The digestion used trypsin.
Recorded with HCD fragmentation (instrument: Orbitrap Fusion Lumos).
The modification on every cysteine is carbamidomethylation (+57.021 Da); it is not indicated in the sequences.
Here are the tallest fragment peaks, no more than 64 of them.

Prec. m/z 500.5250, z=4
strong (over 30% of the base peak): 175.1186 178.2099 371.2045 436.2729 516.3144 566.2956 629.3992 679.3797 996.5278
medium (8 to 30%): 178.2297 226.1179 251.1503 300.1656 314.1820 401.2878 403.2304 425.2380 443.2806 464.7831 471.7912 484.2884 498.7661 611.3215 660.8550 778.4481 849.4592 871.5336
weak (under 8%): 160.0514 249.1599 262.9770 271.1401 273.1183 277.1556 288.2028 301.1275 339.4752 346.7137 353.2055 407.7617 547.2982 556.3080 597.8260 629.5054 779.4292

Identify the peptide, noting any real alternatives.
IHNK[GG]LEFPQVLYLDR
Posterior probability: 0.99

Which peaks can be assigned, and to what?
175.12 -> y1; 251.15 -> b2; 273.12 -> y2-NH3; 403.23 -> y3; 425.24 -> b6²⁺; 498.77 -> b7²⁺; 547.30 -> b8²⁺; 566.30 -> y4; 611.32 -> b9²⁺; 660.86 -> b10²⁺; 679.38 -> y5; 778.45 -> y6; 849.46 -> b6; 996.53 -> b7

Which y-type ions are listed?
y1, y3, y4, y5 and y6.

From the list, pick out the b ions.
b2, b6, b7, b8, b9 and b10.

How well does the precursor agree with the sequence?
Using the theoretical m/z of 500.5245, one obtains an error of +1.1 ppm.

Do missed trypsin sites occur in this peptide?
None were missed.